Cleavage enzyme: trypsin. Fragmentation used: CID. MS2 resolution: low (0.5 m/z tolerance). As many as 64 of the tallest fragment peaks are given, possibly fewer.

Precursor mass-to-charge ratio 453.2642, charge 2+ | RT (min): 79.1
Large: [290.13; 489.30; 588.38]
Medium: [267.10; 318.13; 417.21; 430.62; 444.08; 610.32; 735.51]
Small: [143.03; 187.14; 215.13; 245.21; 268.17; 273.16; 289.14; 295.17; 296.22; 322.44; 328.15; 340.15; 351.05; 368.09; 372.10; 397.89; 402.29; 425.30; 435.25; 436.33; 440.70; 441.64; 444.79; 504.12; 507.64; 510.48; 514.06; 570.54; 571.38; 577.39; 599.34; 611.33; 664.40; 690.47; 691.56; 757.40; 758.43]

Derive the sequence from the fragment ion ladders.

The precursor is at m/z 453.2642, its charge is 2+, and its neutral mass is 904.514 Da.

y series, C-terminal end first, starting from the mass of water plus a proton (19.018):
y2 289.14: +270.12 = possibly N + R (order not shown)
y3 402.29: +113.15 = L/I
y4 489.30: +87.01 = S
y5 588.38: +99.08 = V
y6 735.51: +147.13 = F
From the last y ion up to MH+: 170.01 = L/I with the terminal +57.02

b ions: N-terminus first, starting mass one proton (1.007):
b2 318.13: +317.12 = possibly M + W (order not shown)
b3 417.21: +99.08 = V

Sequence with mass gaps: [Carbamidomethyl]-LFVSL[270.12]. I and L are not distinguished.

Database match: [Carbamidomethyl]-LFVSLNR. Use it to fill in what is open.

The gap of 270.12 is NR, calculated 270.144.
Whole peptide: calculated 904.513 Da, measured 904.514.

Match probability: 85%
What each peak is:
- a1, 143.03
- y4++, 245.21
- y2, 289.14
- a2, 290.13
- b2, 318.13
- y3, 402.29
- b3, 417.21
- prec-H2O++, 444.08
- y4, 489.30
- y5, 588.38
- y6, 735.51